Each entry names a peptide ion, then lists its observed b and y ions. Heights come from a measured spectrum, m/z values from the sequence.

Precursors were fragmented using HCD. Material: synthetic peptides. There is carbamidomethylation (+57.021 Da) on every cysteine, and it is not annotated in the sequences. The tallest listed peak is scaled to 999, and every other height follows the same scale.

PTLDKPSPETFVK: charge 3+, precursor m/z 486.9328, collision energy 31
• 147.113=372 (y1)
• 197.128=49 (y3++)
• 199.108=268 (b2)
• 246.181=111 (y2)
• 326.687=48 (b6++)
• 360.700=160 (y6++)
• 370.203=47 (b7++)
• 393.250=47 (y3)
• 427.219=162 (b4)
• 452.742=98 (y8++)
• 483.251=15 (b9++)
• 494.297=160 (y4)
• 516.790=211 (y9++)
• 533.774=125 (b10++)
• 555.314=82 (b5)
• 574.303=162 (y10++)
• 607.309=67 (b11++)
• 623.340=54 (y5)
• 630.845=268 (y11++)
• 652.366=29 (b6)
• 681.369=683 (y12++)
• 720.393=468 (y6)
• 739.398=55 (b7)
• 807.425=161 (y7)
• 904.477=999 (y8)
• 1032.572=64 (y9)
• 1066.542=77 (b10)
• 1147.599=92 (y10)
• 1213.610=47 (b11)

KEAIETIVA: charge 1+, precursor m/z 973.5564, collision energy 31
• 258.145=214 (b2)
• 329.182=357 (b3)
• 442.266=638 (b4)
• 571.309=475 (b5)
• 672.356=740 (b6)
• 785.440=999 (b7)
• 884.509=653 (b8)

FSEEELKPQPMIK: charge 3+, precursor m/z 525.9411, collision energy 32
• 147.113=226 (y1)
• 235.108=238 (b2)
• 244.649=9 (y4++)
• 260.197=151 (y2)
• 357.204=85 (y6++)
• 364.150=20 (b3)
• 391.237=25 (y3)
• 421.252=90 (y7++)
• 477.794=65 (y8++)
• 488.290=460 (y4)
• 493.193=21 (b4)
• 542.315=74 (y9++)
• 593.293=14 (b10++)
• 606.836=296 (y10++)
• 616.349=22 (y5)
• 622.235=15 (b5)
• 671.358=387 (y11++)
• 713.401=896 (y6)
• 714.874=999 (y12++)
• 735.320=6 (b6)
• 841.496=225 (y7)
• 954.581=116 (y8)
• 1083.623=53 (y9)
• 1088.526=6 (b9)
• 1212.666=34 (y10)

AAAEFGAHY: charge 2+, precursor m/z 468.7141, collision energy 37
• 143.081=766 (b2)
• 182.081=20 (y1)
• 214.119=158 (b3)
• 224.103=4 (y4++)
• 297.637=12 (y5++)
• 319.140=999 (y2)
• 343.161=13 (b4)
• 390.177=114 (y3)
• 447.199=290 (y4)
• 547.251=6 (b6)
• 594.267=378 (y5)
• 723.310=85 (y6)
• 794.347=124 (y7)
• 865.384=15 (y8)